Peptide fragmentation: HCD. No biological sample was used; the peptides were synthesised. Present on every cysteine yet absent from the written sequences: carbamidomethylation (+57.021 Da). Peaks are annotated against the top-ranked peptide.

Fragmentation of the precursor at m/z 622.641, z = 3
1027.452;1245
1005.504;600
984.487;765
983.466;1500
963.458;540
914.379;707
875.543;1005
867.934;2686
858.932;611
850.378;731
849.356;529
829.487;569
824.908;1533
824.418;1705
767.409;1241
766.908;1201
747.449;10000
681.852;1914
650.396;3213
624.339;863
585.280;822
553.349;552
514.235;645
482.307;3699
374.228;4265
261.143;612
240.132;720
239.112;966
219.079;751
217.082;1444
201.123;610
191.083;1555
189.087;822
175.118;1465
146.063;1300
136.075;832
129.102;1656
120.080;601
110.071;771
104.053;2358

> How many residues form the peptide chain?
The peptide has 17 residues.

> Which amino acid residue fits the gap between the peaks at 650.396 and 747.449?
The difference is 97.053, which corresponds to proline (P), residue mass 97.053.

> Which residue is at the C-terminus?
Arginine, R.

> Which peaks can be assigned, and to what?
{"immonium M": 104.05, "y1+": 175.12, "a2+": 191.08, "b2+": 219.08, "y7++": 374.23, "y4+": 482.31, "y5+": 553.35, "y11++": 624.34, "y6+": 650.40, "y12++": 681.85, "y7+": 747.45, "y14++": 766.91, "y14++ 13C": 767.41, "y15++": 824.42, "y16-H2O++": 858.93, "y16++": 867.93, "y8+": 875.54}

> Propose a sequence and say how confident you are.
MSDGLDNEEKPPAPPLR
Assignment confidence: confident

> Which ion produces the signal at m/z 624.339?
m/z 624.339 is labelled y11++, which refers to the last 11 residues (NEEKPPAPPLR), charge 2+.

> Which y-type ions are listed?
y1, y4, y5, y6, y7, y8, y11, y12, y14, y15 and y16.

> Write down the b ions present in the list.
b2.